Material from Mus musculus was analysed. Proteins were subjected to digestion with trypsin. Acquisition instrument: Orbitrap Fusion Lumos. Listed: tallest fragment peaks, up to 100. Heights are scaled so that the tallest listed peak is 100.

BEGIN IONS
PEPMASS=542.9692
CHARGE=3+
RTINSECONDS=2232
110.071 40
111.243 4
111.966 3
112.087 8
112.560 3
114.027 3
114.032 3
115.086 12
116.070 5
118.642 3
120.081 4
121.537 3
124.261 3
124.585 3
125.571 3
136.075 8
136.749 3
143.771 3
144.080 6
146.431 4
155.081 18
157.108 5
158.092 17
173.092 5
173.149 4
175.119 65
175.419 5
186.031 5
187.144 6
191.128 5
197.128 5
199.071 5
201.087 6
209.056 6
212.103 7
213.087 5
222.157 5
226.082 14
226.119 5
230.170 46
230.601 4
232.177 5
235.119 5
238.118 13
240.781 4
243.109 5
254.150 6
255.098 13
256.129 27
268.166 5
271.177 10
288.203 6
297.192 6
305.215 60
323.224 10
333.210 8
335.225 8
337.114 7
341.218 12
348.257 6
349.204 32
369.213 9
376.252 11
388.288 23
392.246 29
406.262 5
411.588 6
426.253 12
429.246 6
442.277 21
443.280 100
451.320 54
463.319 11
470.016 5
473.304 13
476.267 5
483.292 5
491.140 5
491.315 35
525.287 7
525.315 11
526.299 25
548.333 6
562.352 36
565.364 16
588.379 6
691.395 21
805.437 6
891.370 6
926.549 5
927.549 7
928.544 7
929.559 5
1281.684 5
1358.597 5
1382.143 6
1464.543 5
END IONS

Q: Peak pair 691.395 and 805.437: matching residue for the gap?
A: That is a gap of 114.042, so it matches asparagine (N) (residue mass 114.043).

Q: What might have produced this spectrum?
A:
1. [TMTpro]-SVAENQENK[TMTpro]	firm

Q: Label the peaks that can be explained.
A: 305.215 tag ion, 392.246 b1, 451.320 y1, 463.319 a2, 473.304 b2-H2O, 491.315 b2, 548.333 y2-NH3, 562.352 b3, 565.364 y2, 691.395 b4, 805.437 b5

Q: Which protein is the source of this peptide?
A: Mediator of RNA polymerase II transcription subunit 17 (Med17, Q8VCD5), residues 168 to 176.

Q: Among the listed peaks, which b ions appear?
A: b1, b2, b3, b4 and b5.

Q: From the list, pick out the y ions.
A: y1 and y2.

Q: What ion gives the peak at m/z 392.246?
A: The peak at m/z 392.246 is assigned to b1, which represents the first residue (S), charge 1+.